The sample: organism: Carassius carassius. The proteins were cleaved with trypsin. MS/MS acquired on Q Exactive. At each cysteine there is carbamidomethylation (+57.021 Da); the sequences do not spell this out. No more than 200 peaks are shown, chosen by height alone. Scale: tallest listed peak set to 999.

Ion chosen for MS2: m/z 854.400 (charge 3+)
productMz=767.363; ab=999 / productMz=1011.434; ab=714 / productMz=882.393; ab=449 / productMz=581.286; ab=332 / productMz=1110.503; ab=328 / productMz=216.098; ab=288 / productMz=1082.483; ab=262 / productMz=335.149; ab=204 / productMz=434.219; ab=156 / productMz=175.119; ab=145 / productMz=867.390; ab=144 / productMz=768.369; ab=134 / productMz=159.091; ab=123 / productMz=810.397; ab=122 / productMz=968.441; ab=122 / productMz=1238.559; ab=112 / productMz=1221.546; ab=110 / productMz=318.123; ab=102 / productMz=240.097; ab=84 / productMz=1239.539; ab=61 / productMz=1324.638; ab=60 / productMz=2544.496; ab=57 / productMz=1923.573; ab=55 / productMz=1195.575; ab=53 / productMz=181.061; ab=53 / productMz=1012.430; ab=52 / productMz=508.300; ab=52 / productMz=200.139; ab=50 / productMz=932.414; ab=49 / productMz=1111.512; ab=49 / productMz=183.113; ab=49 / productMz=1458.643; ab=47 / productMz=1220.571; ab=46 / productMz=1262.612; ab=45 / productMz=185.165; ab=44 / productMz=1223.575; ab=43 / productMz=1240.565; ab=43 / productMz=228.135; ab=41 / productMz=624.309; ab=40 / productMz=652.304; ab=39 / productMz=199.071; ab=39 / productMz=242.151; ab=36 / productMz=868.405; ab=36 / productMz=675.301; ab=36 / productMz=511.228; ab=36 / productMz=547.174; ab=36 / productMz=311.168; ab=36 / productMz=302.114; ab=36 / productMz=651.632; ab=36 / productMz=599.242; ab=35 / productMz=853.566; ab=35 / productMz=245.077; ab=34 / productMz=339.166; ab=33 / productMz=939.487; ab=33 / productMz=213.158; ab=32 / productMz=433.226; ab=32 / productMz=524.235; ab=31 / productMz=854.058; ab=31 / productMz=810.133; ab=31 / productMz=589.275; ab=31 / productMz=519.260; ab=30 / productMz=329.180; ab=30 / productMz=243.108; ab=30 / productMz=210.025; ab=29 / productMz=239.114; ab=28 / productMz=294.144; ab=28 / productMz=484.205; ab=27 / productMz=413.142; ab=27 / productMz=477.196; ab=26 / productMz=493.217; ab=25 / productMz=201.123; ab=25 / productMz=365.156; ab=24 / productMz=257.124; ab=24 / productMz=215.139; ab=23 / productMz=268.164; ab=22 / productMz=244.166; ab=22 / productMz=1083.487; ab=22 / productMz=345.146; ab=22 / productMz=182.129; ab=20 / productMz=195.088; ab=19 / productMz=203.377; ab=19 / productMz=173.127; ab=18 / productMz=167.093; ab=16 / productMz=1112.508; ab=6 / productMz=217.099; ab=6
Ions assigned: Imm-W at 159.091, int. GH-CO at 167.093, y1 at 175.119, int. GH at 195.088, b2-NH3 at 199.071, int. NL-CO at 200.139, b2 at 216.098, b2 isotope at 217.099, int. NL at 228.135, int. QL at 242.151, int. QN at 243.108, int. ED at 245.077, int. QQ at 257.124, int. DW at 302.114, b3-H2O at 311.168, y2-NH3 at 318.123, b3 at 329.180, y2 at 335.149, int. WFV at 433.226, y3 at 434.219, y4 at 581.286, a6 at 624.309, b6 at 652.304, y10-NH3++ at 675.301, y5 at 767.363, y5 isotope at 768.369, y6 at 882.393, b9 at 968.441, y7 at 1011.434, y7 isotope at 1012.430, b10 at 1082.483, b10 isotope at 1083.487, y8 at 1110.503, y8 isotope at 1111.512, y8 2nd isotope at 1112.508, b11 at 1195.575, y9 at 1238.559
ID: SQLEGHSTQNLQQVEDWFVCR
ID confidence: 99%
Chemical formula: C109H165N33O37S; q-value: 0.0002; Observed mass: 2560.178 Da; Residues the ladder does not order: S1-Q2, E4-H6, S7-Q9